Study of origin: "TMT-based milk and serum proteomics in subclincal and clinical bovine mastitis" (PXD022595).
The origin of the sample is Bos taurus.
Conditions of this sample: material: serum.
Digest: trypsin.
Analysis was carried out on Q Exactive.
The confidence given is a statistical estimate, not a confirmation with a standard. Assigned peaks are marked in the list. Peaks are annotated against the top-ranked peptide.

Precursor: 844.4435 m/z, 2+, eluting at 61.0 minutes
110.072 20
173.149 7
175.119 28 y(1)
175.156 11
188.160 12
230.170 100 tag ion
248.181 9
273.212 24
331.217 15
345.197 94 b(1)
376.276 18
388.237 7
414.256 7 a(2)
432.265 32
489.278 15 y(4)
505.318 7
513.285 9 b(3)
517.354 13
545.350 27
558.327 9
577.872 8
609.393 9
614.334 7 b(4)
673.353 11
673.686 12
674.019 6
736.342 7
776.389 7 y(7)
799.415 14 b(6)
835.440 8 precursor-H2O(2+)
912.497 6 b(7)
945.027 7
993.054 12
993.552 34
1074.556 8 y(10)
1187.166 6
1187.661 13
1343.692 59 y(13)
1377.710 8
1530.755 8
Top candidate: (tmt)-DPATGQLTGESNLR (99%)
Error: -0.9 ppm; Bond coverage: 7 of 13; From protein: Apolipoprotein B (APOB, E1BNR0); Position in protein: 1505-1518; Observed mass: 1686.872 Da